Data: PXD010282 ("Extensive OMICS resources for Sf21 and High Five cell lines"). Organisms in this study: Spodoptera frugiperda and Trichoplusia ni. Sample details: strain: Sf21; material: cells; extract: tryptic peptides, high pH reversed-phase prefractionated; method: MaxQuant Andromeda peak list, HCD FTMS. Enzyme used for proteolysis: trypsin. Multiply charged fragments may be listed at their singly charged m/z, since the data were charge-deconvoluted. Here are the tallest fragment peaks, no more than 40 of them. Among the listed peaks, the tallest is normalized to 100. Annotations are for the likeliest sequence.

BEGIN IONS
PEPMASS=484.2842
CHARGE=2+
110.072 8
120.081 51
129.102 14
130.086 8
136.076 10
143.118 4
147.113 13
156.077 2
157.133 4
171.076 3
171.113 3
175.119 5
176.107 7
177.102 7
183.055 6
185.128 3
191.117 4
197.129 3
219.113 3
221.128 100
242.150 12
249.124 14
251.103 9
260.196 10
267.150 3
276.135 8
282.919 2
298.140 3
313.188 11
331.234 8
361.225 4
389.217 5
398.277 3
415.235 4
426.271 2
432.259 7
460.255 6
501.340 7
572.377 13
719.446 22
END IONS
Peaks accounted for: imm F = 120.081 | y1-H2O = 129.102 | y1-NH3 = 130.086 | internal GL-CO = 143.118 | y1 = 147.113 | internal LA-CO = 157.133 | internal GL = 171.113 | internal LA = 185.128 | internal FA-CO = 191.117 | internal FA = 219.113 | a2 = 221.128 | internal AGL = 242.150 | b2 = 249.124 | y2 = 260.196 | internal FAG = 276.135 | internal AGLA = 313.188 | y3 = 331.234 | internal FAGL = 389.217 | y5 = 501.340 | y6 = 572.377 | y7 = 719.446
Top candidate: TFFAGLALK (prob. 99%)
PTMs: none | Chemical formula: C48H74N10O11 | Theoretical neutral mass: 966.5539 Da | Explained intensity: 77% | Bond coverage: 6 of 8 | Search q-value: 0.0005 | Protein: Pentatricopeptide repeat-containing protein 2, mitochondrial-like (LOC118265653, A0A2H1VPG8) | Species: Spodoptera frugiperda | Measured neutral mass: 966.554 Da | Peptide ends: one end was not made by the enzyme | Order taken from the database: T1-F2, G5-L6